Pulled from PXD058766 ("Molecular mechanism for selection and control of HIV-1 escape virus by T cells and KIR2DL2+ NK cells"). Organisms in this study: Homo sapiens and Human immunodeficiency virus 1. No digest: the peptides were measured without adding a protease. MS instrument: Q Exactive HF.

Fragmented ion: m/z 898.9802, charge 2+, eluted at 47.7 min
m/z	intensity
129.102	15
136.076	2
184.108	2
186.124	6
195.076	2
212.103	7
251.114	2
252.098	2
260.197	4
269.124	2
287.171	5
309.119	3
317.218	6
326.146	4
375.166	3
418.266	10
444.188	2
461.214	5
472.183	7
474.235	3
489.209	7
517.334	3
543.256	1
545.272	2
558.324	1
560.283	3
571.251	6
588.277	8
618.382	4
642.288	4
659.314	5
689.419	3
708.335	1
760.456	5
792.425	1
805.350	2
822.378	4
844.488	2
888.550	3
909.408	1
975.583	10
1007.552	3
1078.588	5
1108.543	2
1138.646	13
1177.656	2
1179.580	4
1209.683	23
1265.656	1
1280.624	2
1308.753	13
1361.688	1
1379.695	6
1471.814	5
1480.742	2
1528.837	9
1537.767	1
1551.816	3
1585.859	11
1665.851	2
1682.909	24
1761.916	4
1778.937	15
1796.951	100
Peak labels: 260.197 is y2, 317.218 is y3, 418.266 is y4, 517.334 is y5, 618.382 is y6, 689.419 is y7, 760.456 is y8, 888.550 is y9, 975.583 is y10, 1138.646 is y11, 1209.683 is y12, 1308.753 is y13, 1471.814 is y14, 1528.837 is y15, 1585.859 is y16, 1682.909 is y17, 212.103 is b2, 269.124 is b3, 326.146 is b4, 489.209 is b5, 588.277 is b6, 659.314 is b7, 822.378 is b8, 909.408 is b9, 1108.543 is b11, 1179.580 is b12, 1280.624 is b13, 1379.695 is b14, 1480.742 is b15, 1537.767 is b16, 1665.851 is b17, 195.076 is b2-NH3, 251.114 is b3-H2O, 252.098 is b3-NH3, 309.119 is b4-NH3, 472.183 is b5-NH3, 571.251 is b6-NH3, 642.288 is b7-NH3, 805.350 is b8-NH3, 1361.688 is b14-H2O, 184.108 is a2, 461.214 is a5, 560.283 is a6, 1796.951 is parent, 186.124 is GK internal, 287.171 is SKA internal, 375.166 is PGGY internal, 474.235 is PGGYV internal, 545.272 is PGGYVA internal, 136.076 is imm(Y)
Proposed sequence: NPGGYVAYSKAATVTGKL
Est. probability: 0.99
Could also be: none found
Mods: none
Chemical formula: C81H129N21O25
Calculated mass: 1795.9468 Da
Error: -0.6 ppm
Share of listed intensity explained: 87%
Cleavages seen: 17 of 17
From protein: Transferrin receptor protein 1 (TFRC, P02786)
Residues: 215-232
Species: Homo sapiens
Measured neutral mass: 1795.946 Da
Residues the ladder does not order: none